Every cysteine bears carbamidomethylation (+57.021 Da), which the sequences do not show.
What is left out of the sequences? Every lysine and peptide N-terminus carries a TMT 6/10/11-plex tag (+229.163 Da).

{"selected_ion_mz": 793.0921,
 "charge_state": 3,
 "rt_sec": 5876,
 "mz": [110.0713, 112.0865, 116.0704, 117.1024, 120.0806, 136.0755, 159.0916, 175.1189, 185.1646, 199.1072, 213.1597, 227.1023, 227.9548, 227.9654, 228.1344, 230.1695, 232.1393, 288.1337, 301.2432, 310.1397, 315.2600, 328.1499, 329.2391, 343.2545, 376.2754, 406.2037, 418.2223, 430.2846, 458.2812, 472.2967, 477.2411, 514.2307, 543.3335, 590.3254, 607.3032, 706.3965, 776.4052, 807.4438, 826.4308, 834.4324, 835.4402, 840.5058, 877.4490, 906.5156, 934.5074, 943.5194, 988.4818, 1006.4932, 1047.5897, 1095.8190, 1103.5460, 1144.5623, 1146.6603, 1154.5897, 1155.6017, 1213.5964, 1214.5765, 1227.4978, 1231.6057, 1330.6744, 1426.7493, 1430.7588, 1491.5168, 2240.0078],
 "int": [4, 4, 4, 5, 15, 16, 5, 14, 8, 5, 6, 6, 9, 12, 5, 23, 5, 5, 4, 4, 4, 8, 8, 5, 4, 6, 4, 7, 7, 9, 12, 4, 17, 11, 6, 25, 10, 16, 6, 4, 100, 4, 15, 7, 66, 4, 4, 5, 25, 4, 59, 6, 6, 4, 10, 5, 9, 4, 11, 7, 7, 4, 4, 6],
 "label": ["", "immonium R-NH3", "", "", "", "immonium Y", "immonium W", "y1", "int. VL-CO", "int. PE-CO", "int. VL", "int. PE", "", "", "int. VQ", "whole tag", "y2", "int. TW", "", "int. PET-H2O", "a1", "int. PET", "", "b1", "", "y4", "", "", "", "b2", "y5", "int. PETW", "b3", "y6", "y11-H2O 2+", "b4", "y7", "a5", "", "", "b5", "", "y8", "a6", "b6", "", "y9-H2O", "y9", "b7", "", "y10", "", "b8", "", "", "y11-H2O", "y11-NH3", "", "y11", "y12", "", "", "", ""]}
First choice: LEAYEVLVQPETWIASSGR
Chance of being right: 99%
Modified residues: only the fixed ones
Elemental formula: C105[13C]4H170N25[15N]O33
Monoisotopic mass: 2376.2528 Da
Error: +0.7 ppm
Share of listed intensity explained: 79%
Bonds covered: 17 of 18

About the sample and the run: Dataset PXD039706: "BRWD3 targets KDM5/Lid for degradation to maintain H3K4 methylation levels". Derived from Drosophila melanogaster. Conditions of this sample: material: embryos; time: 18-24 h after egg laying; extract: anti-HA immunoprecipitation; mixed conditions: BRWD3-HA IP and Oregon-R control IP, 3 replicates each. Proteolysis: trypsin. Instrument: Orbitrap Fusion, HCD.